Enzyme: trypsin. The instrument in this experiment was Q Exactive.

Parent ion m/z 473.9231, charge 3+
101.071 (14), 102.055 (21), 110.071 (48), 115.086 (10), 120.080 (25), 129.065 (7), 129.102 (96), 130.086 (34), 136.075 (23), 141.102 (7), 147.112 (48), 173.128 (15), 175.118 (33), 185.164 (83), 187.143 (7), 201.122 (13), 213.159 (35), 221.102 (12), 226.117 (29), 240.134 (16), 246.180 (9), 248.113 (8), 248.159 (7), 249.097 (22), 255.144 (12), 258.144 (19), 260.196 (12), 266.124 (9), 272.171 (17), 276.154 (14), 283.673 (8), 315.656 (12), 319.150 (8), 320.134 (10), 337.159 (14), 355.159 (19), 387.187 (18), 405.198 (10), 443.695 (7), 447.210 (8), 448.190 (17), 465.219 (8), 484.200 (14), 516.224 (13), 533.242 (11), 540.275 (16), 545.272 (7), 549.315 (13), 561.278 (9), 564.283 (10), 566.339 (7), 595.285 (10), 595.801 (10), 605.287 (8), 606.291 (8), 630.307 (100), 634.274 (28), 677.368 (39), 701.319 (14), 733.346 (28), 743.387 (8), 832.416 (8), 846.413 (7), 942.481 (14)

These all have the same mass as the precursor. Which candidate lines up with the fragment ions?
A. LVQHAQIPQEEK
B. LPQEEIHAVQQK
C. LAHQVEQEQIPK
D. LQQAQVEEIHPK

A fits best. The b and y ion matches total 11 for A, 1 for B, 2 for C and 1 for D.

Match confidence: 99%
Marked peaks:
- 147.11: y1 +K
- 276.15: y2 +E
- 405.20: y3 +E
- 630.31: y5 +PQ
- 315.66: y5²⁺
- 743.39: y6 +I
- 942.48: y8 +AQ
- 540.28: y9²⁺ +H
- 213.16: b2 +LV
- 549.32: b5 +QHA
- 677.37: b6 +Q
- 129.10: y1-H2O
- 130.09: y1-NH3
- 258.14: y2-H2O
- 387.19: y3-H2O
- 516.22: y4-NH3
- 185.16: a2
- 226.12: internal PQ
- 266.12: internal QH
- 337.16: internal QHA
- 355.16: internal PQE
- 465.22: internal QHAQ
- 484.20: internal PQEE
- 101.07: imm. Q
- 102.06: imm. E
- 110.07: imm. H